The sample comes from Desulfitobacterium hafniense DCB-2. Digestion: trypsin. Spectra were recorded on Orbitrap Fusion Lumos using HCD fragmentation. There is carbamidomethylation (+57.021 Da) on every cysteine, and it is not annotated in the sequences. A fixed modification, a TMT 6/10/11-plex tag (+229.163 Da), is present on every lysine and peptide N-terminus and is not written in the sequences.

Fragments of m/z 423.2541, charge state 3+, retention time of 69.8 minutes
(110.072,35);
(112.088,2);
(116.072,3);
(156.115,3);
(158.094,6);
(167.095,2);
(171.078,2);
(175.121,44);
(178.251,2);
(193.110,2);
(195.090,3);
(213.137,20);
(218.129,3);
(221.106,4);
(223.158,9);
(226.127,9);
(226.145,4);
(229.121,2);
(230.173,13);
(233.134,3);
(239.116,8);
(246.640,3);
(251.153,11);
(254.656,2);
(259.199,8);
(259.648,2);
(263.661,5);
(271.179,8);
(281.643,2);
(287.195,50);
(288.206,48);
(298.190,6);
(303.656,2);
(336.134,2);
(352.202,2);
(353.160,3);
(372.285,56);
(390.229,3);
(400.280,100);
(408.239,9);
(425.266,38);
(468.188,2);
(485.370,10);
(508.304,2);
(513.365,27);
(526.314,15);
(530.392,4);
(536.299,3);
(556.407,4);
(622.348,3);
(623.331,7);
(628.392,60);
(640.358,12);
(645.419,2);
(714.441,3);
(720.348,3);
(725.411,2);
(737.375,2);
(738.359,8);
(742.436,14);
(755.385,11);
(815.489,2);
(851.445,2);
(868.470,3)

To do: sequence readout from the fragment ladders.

The neutral mass calculated from the precursor m/z 423.2541 and charge 3+ is 1266.740 Da.

The y series is read from the C-terminus and starts from water plus a proton (19.018):
y1 175.121: +156.103 = R
y2 288.206: +113.085 = L/I
y3 425.266: +137.060 = H
y4 526.314: +101.048 = T
y5 640.358: +114.044 = N
y6 755.385: +115.027 = D
y7 868.470: +113.085 = L/I
Last y -> MH+ (whole peptide): 399.28 = possibly A + V, or G + L/I, after taking off the terminal +229.16 (order not shown)

b series (read from the N-terminus; start 1.007, a proton):
b1 287.195: +286.188 = G with the terminal +229.16
b2 400.280: +113.085 = L/I
b3 513.365: +113.085 = L/I
b4 628.392: +115.027 = D
b5 742.436: +114.044 = N

It matches GLLDNTHLR, which is 1266.725 Da by calculation. Telling L from I takes more than these masses.

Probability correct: 0.99
Annotation: 175.121 -> y1, 288.206 -> y2, 425.266 -> y3, 213.137 -> y3++, 526.314 -> y4, 263.661 -> y4++, 640.358 -> y5, 755.385 -> y6, 868.470 -> y7, 287.195 -> b1, 400.280 -> b2, 513.365 -> b3, 628.392 -> b4, 742.436 -> b5, 158.094 -> y1-NH3, 271.179 -> y2-NH3, 408.239 -> y3-NH3, 508.304 -> y4-H2O, 254.656 -> y4-H2O++, 622.348 -> y5-H2O, 623.331 -> y5-NH3, 737.375 -> y6-H2O, 738.359 -> y6-NH3, 851.445 -> y7-NH3, 725.411 -> b5-NH3, 259.199 -> a1, 372.285 -> a2, 485.370 -> a3, 714.441 -> a5, 221.106 -> internal-TH-H2O, 223.158 -> internal-HL-CO, 229.121 -> internal-LD, 239.116 -> internal-TH, 251.153 -> internal-HL, 352.202 -> internal-THL, 353.160 -> internal-NTH, 468.188 -> internal-DNTH, 110.072 -> immonium H, 112.088 -> immonium R-NH3, 230.173 -> whole tag